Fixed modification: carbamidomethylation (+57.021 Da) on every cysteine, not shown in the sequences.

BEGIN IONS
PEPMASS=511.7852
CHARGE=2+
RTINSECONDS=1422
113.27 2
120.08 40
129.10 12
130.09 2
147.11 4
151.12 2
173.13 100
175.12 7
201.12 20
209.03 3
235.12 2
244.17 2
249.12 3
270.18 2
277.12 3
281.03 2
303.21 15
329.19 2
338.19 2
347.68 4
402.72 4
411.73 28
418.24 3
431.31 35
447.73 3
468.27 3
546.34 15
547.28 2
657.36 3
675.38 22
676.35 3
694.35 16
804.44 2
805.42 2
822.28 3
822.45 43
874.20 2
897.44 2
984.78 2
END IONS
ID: SLFEDKRK [99%]
Formula: C45H75N13O14 | Error: +0.2 ppm | Matched intensity: 86% | Bonds covered: 7 of 7 | Taxon: Homo sapiens | Precursor neutral mass: 1021.556 Da | Order taken from the database: none
Fragment ions: [(120.08, "imm. F"), (129.10, "y1-H2O"), (130.09, "y1-NH3"), (147.11, "y1"), (173.13, "a2"), (201.12, "b2"), (249.12, "FE-CO internal"), (277.12, "FE internal"), (303.21, "y2"), (329.19, "y5-H2O^2"), (338.19, "y5^2"), (402.72, "y6-H2O^2"), (411.73, "y6^2"), (431.31, "y3"), (468.27, "y7^2"), (546.34, "y4"), (657.36, "y5-H2O"), (675.38, "y5"), (804.44, "y6-H2O"), (805.42, "y6-NH3"), (822.45, "y6")]

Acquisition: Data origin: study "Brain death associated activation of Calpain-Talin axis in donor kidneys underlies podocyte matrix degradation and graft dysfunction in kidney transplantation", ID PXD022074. The sample analysed here came from Homo sapiens. Conditions of this sample: run type: fraction series; material: kidney cortex biopsy, pooled; fraction: gel slice 20. Proteins were proteolysed with trypsin. The instrument in this experiment was Q Exactive HF.